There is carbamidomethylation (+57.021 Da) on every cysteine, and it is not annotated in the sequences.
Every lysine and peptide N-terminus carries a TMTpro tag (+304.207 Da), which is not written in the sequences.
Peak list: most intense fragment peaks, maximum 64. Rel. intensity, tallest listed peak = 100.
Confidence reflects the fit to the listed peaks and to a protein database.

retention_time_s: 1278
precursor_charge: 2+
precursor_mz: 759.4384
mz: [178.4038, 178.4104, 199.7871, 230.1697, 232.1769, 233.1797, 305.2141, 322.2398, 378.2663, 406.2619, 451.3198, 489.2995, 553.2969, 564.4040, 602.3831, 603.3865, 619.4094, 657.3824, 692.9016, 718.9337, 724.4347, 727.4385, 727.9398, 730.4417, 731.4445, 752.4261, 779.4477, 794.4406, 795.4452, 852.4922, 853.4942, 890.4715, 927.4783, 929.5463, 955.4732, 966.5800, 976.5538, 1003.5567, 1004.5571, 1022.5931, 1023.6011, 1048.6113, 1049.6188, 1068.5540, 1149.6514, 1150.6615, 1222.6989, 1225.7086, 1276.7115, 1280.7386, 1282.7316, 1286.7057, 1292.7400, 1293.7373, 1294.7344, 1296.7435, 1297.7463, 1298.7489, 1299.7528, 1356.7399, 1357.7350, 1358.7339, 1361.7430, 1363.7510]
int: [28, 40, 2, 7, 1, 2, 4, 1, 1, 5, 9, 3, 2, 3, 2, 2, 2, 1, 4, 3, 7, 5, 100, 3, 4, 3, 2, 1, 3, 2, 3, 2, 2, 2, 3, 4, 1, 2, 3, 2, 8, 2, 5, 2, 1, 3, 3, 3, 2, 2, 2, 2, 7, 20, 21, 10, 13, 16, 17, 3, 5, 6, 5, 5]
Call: TM[Oxidation]LQCLK (0.90)
Precursor error: +1.3 ppm | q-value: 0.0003 | Protein's organism: Homo sapiens
Peak identities: 451.3198: y1; 564.4040: y2; 724.4347: y3; 852.4922: y4; 406.2619: b1; 553.2969: b2; 794.4406: b4; 1048.6113: y6-CH4SO; 489.2995: b2-CH4SO; 602.3831: b3-CH4SO; 730.4417: b4-CH4SO; 890.4715: b5-CH4SO; 1003.5567: b6-CH4SO; 378.2663: a1; 727.4385: parent-CH4SO^2; 305.2141: intact tag

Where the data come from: Species of origin: Homo sapiens. The peptides result from digestion with trypsin. Measured on Orbitrap Fusion Lumos (HCD).